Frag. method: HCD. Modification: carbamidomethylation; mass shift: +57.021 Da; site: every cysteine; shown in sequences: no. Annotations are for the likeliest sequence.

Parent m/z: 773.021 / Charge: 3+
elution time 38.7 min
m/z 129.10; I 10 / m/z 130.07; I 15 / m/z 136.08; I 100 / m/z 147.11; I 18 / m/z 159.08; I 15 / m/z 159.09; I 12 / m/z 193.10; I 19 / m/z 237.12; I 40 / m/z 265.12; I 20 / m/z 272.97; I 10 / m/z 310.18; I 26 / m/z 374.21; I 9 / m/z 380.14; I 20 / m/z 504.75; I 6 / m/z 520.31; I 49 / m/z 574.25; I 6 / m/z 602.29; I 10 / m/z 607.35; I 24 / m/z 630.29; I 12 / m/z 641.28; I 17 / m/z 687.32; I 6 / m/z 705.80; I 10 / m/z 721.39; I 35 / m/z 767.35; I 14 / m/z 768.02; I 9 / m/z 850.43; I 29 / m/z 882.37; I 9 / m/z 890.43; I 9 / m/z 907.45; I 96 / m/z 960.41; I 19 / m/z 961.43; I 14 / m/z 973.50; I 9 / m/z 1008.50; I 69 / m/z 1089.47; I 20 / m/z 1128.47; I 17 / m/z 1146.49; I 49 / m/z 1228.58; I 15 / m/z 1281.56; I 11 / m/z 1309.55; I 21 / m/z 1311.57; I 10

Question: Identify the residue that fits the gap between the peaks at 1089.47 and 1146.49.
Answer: The spacing comes out at 57.02. That corresponds to glycine (G), residue mass 57.02.

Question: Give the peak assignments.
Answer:
- 147.11: y1
- 310.18: y2
- 520.31: y4
- 607.35: y5
- 721.39: y6
- 850.43: y7
- 907.45: y8
- 1008.50: y9
- 504.75: y9++
- 1228.58: y11
- 265.12: b2
- 380.14: b3
- 630.29: b5
- 687.32: b6
- 1089.47: b9
- 1146.49: b10
- 1309.55: b11
- 705.80: b12++
- 129.10: y1-H2O
- 890.43: y8-NH3
- 1128.47: b10-H2O
- 237.12: a2
- 602.29: a5
- 1281.56: a11
- 767.35: precursor-NH3+++
- 159.08: internal TG
- 374.21: internal PLY
- 136.08: immonium Y
- 159.09: immonium W

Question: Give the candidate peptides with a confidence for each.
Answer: TYDLHGSWEGYTGENSPLYK [near certain]

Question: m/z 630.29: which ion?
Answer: m/z 630.29, ion b5, the first 5 residues (TYDLH), charge 1+.

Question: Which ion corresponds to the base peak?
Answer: That peak, m/z 136.08, is immonium Y: the immonium ion of tyrosine.